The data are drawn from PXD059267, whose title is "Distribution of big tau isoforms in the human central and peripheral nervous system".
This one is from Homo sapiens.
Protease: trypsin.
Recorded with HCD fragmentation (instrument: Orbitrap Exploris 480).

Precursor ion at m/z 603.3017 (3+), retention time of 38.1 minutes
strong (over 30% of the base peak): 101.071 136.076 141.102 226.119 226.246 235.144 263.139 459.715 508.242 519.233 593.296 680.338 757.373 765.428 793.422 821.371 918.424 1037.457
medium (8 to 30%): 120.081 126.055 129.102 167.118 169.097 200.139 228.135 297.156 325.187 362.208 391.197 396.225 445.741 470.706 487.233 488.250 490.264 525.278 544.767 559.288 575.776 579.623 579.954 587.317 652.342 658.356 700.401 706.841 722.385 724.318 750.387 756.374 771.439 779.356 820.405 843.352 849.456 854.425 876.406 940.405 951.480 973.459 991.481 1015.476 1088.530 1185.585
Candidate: APQVYVLPPP(ox)AEEMTK with a sodium ion in place of a proton (+21.982 Da) (unlocalised) 0.70; APQVYVLPPPAEEM(ox)TK + a sodium ion in place of a proton (+21.982 Da) (site open) 0.15; none of these 0.15
The peaks do not settle the modification site.
Measured neutral mass: 1806.883 Da
What each peak is (first sequence): y4+ 508.242 | y7+ 843.352 | y8+ 940.405 | y8++ 470.706 | y9+ 1037.457 | y9++ 519.233 | y10++ 575.776 | y12++ 706.841 | y13++ 756.374 | y14++ 820.405 | y15+++ 579.623 | b2+ 169.097 | b3+ 297.156 | b4+ 396.225 | b5+ 559.288 | b6+ 658.356 | b7+ 771.439 | y1-H2O+ 129.102 | a2+ 141.102 | int(PQV) 325.187 | int(VYV) 362.208 | int(QVY) 391.197 | int(PQVY) 488.250 | int(QVYV) 490.264 | int(PQVYV) 587.317 | int(PQVYVL) 700.401 | imm. Q 101.071 | imm. Y 136.076 | y15+++ isotope 579.954